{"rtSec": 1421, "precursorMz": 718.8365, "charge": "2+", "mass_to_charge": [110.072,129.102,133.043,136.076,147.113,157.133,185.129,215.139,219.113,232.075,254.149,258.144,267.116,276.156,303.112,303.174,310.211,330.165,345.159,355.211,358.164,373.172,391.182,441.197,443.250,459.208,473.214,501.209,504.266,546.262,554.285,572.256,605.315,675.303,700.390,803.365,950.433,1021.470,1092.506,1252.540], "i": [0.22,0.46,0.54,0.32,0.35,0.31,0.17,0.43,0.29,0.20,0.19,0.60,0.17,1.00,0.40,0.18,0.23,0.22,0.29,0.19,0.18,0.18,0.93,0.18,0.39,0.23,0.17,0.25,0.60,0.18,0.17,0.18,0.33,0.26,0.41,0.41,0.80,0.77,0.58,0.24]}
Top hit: ALC(cam)AAFQENEQR
Confidence in the match: 90%
Close rivals: none close
PTMs: carbamidomethylation on C3
Elemental formula: C59H93N19O21S
Precursor error: +4.9 ppm
Neutral mass: 1435.658 Da
Termini: one end was not made by the enzyme
Order not shown by the fragments: A1-L2, N9-E10, Q11-R12
Annotation: 303.174 [y(2)], 546.262 [y(4)], 675.303 [y(5)], 803.365 [y(6)], 950.433 [y(7)], 1021.470 [y(8)], 1092.506 [y(9)], 1252.540 [y(10)], 185.129 [b(2)], 345.159 [b(3)], 157.133 [a(2)], 303.112 [C(cam)AA internal], 133.043 [immonium C(cam)]

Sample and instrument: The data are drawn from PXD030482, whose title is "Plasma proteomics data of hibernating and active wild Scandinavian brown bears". The biological source of the sample is Ursus arctos arctos. Sample conditions: material: blood plasma (EDTA); extract: 50K MWCO filter permeate. Peptides were produced with trypsin as the protease. Tandem mass spectra were obtained on Q Exactive HF by means of HCD fragmentation.